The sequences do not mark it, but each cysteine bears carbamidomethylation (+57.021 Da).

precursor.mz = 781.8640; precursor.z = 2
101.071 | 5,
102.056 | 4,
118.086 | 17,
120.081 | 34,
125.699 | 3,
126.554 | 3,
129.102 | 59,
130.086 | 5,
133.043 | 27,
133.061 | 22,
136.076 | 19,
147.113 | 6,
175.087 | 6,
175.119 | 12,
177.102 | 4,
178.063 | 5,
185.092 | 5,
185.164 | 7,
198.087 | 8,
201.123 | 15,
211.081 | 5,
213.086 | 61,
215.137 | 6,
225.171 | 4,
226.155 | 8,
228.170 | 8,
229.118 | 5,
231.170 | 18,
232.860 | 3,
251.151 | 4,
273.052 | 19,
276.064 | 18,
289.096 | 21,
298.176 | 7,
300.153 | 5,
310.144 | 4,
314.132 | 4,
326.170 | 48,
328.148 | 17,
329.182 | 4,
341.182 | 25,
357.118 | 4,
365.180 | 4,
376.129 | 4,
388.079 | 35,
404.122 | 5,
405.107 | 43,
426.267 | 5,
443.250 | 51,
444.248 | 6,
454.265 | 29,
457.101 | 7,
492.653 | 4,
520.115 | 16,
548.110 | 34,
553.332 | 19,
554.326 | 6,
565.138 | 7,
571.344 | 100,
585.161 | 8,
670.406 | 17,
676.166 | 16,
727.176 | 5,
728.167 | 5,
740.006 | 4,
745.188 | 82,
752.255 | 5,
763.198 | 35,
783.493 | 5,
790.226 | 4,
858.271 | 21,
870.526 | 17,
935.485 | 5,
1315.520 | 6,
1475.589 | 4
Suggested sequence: CEDCQSLVKPDIV
Est. probability: 0.99
Also possible: -
Mods: only the fixed ones | Calculated mass: 1561.7116 Da | Mass error: +1.2 ppm | Explained intensity: 43% | Bond coverage: 9 of 12 | From protein: NAD-dependent protein deacetylase sirtuin-2 (SIRT2, Q8IXJ6) | Protein's organism: Homo sapiens | Neutral mass: 1561.713 Da | Order not fixed by the main ion series: C1-D3, P10-D11
Annotation: y(1) 118.086 | y(2) 231.170 | y(4) 443.250 | y(5) 571.344 | y(6) 670.406 | y(7) 783.493 | y(8) 870.526 | b(3) 405.107 | b(4) 565.138 | y(5)-H2O 553.332 | b(5)-NH3 676.166 | b(6)-NH3 763.198 | b(11)-NH3 1315.520 | a(1) 133.043 | int. PDI 326.170 | int. QSL 329.182 | int. KPD 341.182 | int. CQS 376.129 | int. DCQ 404.122 | int. KPDI 454.265 | imm(Q) 101.071 | imm(E) 102.056

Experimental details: The sample analysed here came from Homo sapiens. Conditions of this sample: run type: fraction series; material: post-mortem brain tissue; clinical group: dementia; fraction: ERLIC fraction 15. For these spectra the fragmentation method was HCD.